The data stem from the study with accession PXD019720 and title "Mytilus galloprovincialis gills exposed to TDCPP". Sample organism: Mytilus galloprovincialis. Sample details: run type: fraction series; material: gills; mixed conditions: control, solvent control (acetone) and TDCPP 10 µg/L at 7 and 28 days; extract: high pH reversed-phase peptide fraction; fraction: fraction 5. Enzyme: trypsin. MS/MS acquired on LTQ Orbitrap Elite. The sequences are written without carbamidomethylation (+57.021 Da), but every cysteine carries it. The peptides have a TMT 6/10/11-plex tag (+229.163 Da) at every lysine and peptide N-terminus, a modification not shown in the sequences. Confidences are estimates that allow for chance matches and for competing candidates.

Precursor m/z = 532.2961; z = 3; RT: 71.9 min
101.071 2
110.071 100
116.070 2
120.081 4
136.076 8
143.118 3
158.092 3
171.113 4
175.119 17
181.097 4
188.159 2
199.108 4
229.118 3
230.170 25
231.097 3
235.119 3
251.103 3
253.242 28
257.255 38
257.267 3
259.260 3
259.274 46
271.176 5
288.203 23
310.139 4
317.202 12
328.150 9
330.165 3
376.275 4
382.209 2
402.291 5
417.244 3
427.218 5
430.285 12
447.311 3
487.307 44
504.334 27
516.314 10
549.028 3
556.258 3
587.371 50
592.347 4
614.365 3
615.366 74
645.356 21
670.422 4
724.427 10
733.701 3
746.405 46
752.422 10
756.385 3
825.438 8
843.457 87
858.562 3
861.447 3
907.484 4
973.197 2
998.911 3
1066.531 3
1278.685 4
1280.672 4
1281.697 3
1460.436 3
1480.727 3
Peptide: SLGQHPTEVELR (almost certain)
PTMs: only the fixed ones; Elemental formula: C66[13C]4H116N19[15N]O22; Precursor mass error: -0.8 ppm; Share of listed intensity explained: 73%; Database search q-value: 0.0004; Protein: EF-hand domain-containing protein (MGAL_10B058419, A0A8B6FTZ1); Precursor neutral mass: 1593.866 Da; Order not shown by the fragments: none
Interpreted peaks: 175.12 (y1); 288.20 (y2); 417.24 (y3); 516.31 (y4); 645.36 (y5); 746.41 (y6); 843.46 (y7); 1278.69 (y11); 317.20 (b1); 430.29 (b2); 487.31 (b3); 615.37 (b4); 752.42 (b5); 158.09 (y1-17); 271.18 (y2-17); 825.44 (y7-18); 402.29 (a2); 587.37 (a4); 724.43 (a5); 143.12 (int(LG-28)); 171.11 (int(LG)); 181.10 (int(PT-18)); 199.11 (int(PT)); 229.12 (int(EV)); 231.10 (int(TE)); 235.12 (int(HP)); 310.14 (int(PTE-18)); 328.15 (int(PTE)); 330.17 (int(TEV)); 427.22 (int(PTEV)); 556.26 (int(PTEVE)); 101.07 (imm Q); 110.07 (imm H); 230.17 (tag ion)